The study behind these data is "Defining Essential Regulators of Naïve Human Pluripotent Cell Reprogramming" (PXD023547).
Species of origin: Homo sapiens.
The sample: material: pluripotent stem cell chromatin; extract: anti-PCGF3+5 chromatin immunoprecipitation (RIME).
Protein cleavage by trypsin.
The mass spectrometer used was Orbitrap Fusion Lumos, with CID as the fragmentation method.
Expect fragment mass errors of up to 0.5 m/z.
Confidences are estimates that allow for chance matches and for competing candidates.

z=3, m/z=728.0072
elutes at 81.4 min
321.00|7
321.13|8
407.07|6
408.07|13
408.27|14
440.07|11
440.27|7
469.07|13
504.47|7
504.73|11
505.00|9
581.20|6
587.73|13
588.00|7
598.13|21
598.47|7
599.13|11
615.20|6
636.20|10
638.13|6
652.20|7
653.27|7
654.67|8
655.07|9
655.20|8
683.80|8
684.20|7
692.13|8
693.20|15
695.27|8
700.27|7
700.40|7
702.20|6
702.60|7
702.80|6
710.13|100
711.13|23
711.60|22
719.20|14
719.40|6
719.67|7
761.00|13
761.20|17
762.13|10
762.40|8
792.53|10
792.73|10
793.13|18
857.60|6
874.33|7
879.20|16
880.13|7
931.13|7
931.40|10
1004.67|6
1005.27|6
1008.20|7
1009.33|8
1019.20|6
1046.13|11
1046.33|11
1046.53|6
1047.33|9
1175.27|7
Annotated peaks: {"y3+": 469.07, "y4+": 598.13, "y5+": 761.20, "y6+": 874.33, "y7+": 931.40, "y8+": 1046.33, "y9++": 587.73, "y10++": 652.20, "b3+": 636.20, "b4+": 693.20, "b5+": 879.20, "b5++": 440.07, "b6+": 1008.20, "b6++": 504.73, "b9++": 655.07, "b10++": 711.60, "b11++": 793.13, "y4-NH3+": 581.20, "b10-H2O++": 702.20, "y5+ M+1": 762.13, "b5+ M+1": 880.13}
First choice: [TMTpro]-N[Deamidated]SEGWEQN[Deamidated]GLYEFFR [probable]
Mods: a TMTpro tag on the N-terminus, deamidation on N1 and deamidation on N8; Precursor error: +1.0 ppm; Cleavages seen: 10 of 14; Species: Homo sapiens; Observed mass: 2181.000 Da